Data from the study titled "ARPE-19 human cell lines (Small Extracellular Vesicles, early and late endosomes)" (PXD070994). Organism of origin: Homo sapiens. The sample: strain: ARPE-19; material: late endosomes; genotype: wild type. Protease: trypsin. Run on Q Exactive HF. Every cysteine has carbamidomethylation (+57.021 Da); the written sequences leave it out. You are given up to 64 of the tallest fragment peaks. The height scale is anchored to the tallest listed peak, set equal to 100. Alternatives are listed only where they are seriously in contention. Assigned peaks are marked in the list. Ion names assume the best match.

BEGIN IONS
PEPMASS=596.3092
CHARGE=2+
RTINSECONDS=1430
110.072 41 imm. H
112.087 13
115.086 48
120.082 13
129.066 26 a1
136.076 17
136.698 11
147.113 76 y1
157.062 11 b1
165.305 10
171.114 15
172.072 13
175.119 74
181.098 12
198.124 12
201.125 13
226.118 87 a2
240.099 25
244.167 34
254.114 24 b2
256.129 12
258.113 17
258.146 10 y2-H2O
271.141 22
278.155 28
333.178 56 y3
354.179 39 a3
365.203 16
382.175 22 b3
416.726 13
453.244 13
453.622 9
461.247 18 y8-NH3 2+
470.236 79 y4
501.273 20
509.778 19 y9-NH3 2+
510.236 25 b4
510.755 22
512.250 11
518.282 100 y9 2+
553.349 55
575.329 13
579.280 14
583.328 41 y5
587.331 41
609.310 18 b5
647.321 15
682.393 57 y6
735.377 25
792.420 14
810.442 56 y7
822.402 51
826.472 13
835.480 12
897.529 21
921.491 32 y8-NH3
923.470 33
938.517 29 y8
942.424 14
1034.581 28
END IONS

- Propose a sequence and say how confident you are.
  {"[Formyl]-QPQQVIHGEK": "90%"}